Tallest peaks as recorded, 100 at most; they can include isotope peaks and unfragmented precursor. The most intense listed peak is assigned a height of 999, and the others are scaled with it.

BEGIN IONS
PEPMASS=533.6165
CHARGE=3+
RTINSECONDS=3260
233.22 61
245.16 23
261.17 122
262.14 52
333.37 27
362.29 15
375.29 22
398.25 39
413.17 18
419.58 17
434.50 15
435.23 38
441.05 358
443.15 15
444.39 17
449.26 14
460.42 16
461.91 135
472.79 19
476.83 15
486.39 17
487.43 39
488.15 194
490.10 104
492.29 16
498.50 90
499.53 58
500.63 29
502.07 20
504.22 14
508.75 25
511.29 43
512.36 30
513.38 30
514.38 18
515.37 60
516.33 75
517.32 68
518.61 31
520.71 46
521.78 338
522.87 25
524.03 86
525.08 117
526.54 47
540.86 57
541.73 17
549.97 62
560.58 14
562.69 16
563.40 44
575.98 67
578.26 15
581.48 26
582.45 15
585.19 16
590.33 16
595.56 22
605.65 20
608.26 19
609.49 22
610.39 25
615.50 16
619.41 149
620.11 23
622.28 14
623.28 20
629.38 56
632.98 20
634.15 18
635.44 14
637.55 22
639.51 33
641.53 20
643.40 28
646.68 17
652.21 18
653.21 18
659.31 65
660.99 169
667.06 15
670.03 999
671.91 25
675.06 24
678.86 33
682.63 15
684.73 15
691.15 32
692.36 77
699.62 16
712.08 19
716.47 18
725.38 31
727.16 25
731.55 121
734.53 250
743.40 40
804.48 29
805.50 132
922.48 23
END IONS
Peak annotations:
398.25: y3 +HNK
511.29: y4 +L
922.48: y7 +PWQ
461.91: y7^2
575.98: y9^2 +VE
619.41: y10^2 +S
743.40: y12^2 +FT
441.05: y11-H2O^3
734.53: y12-H2O^2
490.10: y12-H2O^3
233.22: a2
261.17: y2 or b2
660.99: b11-H2O^2 or y11-H2O^2
670.03: y11^2 or b11^2
Peptide: LFTSVEPWQLHNK [near certain]
PTMs: none; Molecular formula: C75H111N19O20; Monoisotopic mass: 1597.8253 Da; Cleavages seen: 6 of 12; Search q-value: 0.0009; Observed mass: 1597.828 Da; Residues whose order the peaks leave open: F2-T3, V5-E6, P7-Q9, H11-K13

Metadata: Sampled organism(s): Magallana gigas. Sample details: material: gill mitochondria. enzyme=trypsin. Dissociation method: CID. Fragment m/z values are accurate only to about 0.5.